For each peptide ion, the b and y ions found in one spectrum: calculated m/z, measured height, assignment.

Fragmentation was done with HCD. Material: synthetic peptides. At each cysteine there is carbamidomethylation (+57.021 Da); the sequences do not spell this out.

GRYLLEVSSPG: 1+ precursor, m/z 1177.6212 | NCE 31
1120.600: I = 19 "y10"
1005.536: I = 32 "b9"
918.504: I = 21 "b8"
831.472: I = 20 "b7"
732.404: I = 100 "b6"
603.361: I = 21 "b5"
214.130: I = 16 "b2"
173.092: I = 22 "y2"

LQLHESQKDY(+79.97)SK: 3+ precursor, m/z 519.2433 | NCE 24
1064.430: I = 2 "y8"
935.387: I = 1 "y7"
836.426: I = 2 "b7"
721.819: I = 10 "y11^2+"
720.296: I = 3 "y5"
705.308: I = 2 "b11^2+"
657.790: I = 100 "y10^2+"
621.336: I = 2 "b5"
601.248: I = 28 "y9^2+"
592.201: I = 7 "y4"
540.278: I = 4 "b9^2+"
532.718: I = 4 "y8^2+"
492.293: I = 2 "b4"
482.764: I = 2 "b8^2+"
477.174: I = 4 "y3"
468.197: I = 6 "y7^2+"
360.652: I = 2 "y5^2+"
355.234: I = 3 "b3"
242.150: I = 25 "b2"
147.113: I = 1 "y1"

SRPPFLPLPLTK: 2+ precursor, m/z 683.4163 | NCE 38
1219.720: I = 4 "b11"
1122.692: I = 10 "y10"
1118.672: I = 14 "b10"
1025.639: I = 4 "y9"
1005.588: I = 2 "b9"
908.535: I = 100 "b8"
795.451: I = 10 "b7"
781.518: I = 1 "y7"
698.398: I = 56 "b6"
668.434: I = 12 "y6"
585.314: I = 17 "b5"
561.850: I = 6 "y10^2+"
503.298: I = 11 "b9^2+"
458.297: I = 49 "y4"
454.771: I = 11 "b8^2+"
398.229: I = 46 "b7^2+"
361.245: I = 7 "y3"
349.703: I = 9 "b6^2+"
341.193: I = 1 "b3"
248.160: I = 61 "y2"
244.140: I = 19 "b2"
147.113: I = 25 "y1"

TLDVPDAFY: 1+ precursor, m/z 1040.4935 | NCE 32
859.420: I = 1 "b8"
712.351: I = 2 "b7"
711.335: I = 3 "y6"
612.266: I = 51 "y5"
515.214: I = 1 "y4"
429.234: I = 5 "b4"
400.187: I = 4 "y3"
330.166: I = 100 "b3"
329.150: I = 13 "y2"
215.139: I = 26 "b2"
182.081: I = 4 "y1"

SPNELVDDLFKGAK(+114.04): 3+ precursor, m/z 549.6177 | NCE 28
1130.536: I = 8 "b10"
1106.584: I = 13 "y9"
1007.516: I = 32 "y8"
983.468: I = 17 "b9"
892.489: I = 12 "y7"
870.384: I = 100 "b8"
777.462: I = 12 "y6"
755.357: I = 27 "b7"
731.880: I = 6 "y12^2+"
693.849: I = 16 "b13^2+"
674.859: I = 42 "y11^2+"
664.378: I = 76 "y5"
658.330: I = 14 "b12^2+"
640.330: I = 45 "b6"
610.338: I = 16 "y10^2+"
553.796: I = 20 "y9^2+"
541.262: I = 75 "b5"
517.309: I = 35 "y4"
504.261: I = 10 "y8^2+"
446.748: I = 5 "y7^2+"
428.178: I = 51 "b4"
389.214: I = 22 "y3"
332.692: I = 7 "y5^2+"
332.193: I = 19 "y2"
299.135: I = 7 "b3"
261.156: I = 34 "y1"
259.158: I = 3 "y4^2+"
185.092: I = 39 "b2"

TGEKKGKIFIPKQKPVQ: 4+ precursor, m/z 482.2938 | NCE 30
1102.662: I = 6 "b10"
842.509: I = 6 "b8"
824.499: I = 31 "y7"
728.438: I = 8 "b13^2+"
727.446: I = 11 "y6"
664.408: I = 7 "b12^2+"
609.040: I = 64 "y16^3+"
600.361: I = 25 "b11^2+"
599.351: I = 41 "y5"
594.033: I = 47 "b16^3+"
590.033: I = 10 "y15^3+"
561.010: I = 4 "b15^3+"
551.835: I = 100 "b10^2+"
547.019: I = 14 "y14^3+"
544.309: I = 10 "b5"
542.829: I = 24 "y9^2+"
528.659: I = 7 "b14^3+"
504.320: I = 3 "y13^3+"
495.293: I = 35 "b9^2+"
485.961: I = 4 "b13^3+"
471.293: I = 40 "y4"
469.295: I = 7 "y8^2+"
461.622: I = 4 "y12^3+"
443.275: I = 13 "b12^3+"
442.615: I = 3 "y11^3+"
421.758: I = 14 "b8^2+"
412.753: I = 50 "y7^2+"
400.576: I = 5 "b11^3+"
368.225: I = 3 "b10^3+"
365.216: I = 18 "b7^2+"
364.227: I = 4 "y6^2+"
343.198: I = 28 "y3"
300.179: I = 5 "y5^2+"
288.119: I = 4 "b3"
159.076: I = 21 "b2"
147.076: I = 83 "y1"

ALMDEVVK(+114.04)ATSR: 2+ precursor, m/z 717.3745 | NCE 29
1249.620: I = 38 "y10"
1118.580: I = 69 "y9"
1003.553: I = 39 "y8"
874.510: I = 54 "y7"
775.442: I = 100 "y6"
758.375: I = 6 "b7"
681.856: I = 4 "y11^2+"
676.374: I = 62 "y5"
659.307: I = 13 "b6"
625.314: I = 26 "y10^2+"
560.238: I = 10 "b5"
559.794: I = 4 "y9^2+"
434.236: I = 41 "y4"
431.196: I = 7 "b4"
363.199: I = 17 "y3"
316.169: I = 4 "b3"
262.151: I = 13 "y2"
185.128: I = 42 "b2"
175.119: I = 8 "y1"

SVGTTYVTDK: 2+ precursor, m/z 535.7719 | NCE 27
884.436: I = 100 "y8"
827.415: I = 6 "y7"
726.367: I = 10 "y6"
625.319: I = 5 "y5"
462.256: I = 4 "y4"
363.187: I = 5 "y3"
345.177: I = 2 "b4"
244.129: I = 3 "b3"
187.108: I = 30 "b2"

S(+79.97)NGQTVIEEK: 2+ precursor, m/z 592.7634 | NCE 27
903.478: I = 41 "y8"
846.457: I = 100 "y7"
718.398: I = 65 "y6"
617.350: I = 30 "y5"
518.282: I = 47 "y4"
423.732: I = 10 "y7^2+"
405.198: I = 39 "y3"
282.049: I = 5 "b2"
276.155: I = 27 "y2"
147.113: I = 18 "y1"

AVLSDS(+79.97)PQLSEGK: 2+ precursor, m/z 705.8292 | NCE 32
1240.546: I = 34 "y11"
1127.462: I = 57 "y10"
1040.430: I = 17 "y9"
925.403: I = 19 "y8"
758.404: I = 100 "y7"
661.352: I = 12 "y6"
620.776: I = 16 "y11^2+"
564.234: I = 10 "y10^2+"
533.293: I = 26 "y5"
420.209: I = 60 "y4"
333.177: I = 11 "y3"
284.197: I = 19 "b3"
204.134: I = 36 "y2"
171.113: I = 80 "b2"
147.113: I = 31 "y1"

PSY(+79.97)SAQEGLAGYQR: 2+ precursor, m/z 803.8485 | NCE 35
1509.637: I = 19 "y13"
1422.605: I = 16 "y12"
1179.575: I = 59 "y11"
1092.543: I = 48 "y10"
1021.506: I = 65 "y9"
1013.398: I = 1 "b9"
900.313: I = 4 "b8"
893.448: I = 72 "y8"
843.292: I = 3 "b7"
764.405: I = 100 "y7"
714.249: I = 11 "b6"
707.383: I = 17 "y6"
594.299: I = 52 "y5"
586.191: I = 18 "b5"
523.262: I = 42 "y4"
515.154: I = 29 "b4"
466.241: I = 10 "y3"
428.122: I = 41 "b3"
303.178: I = 12 "y2"
185.092: I = 35 "b2"
175.119: I = 25 "y1"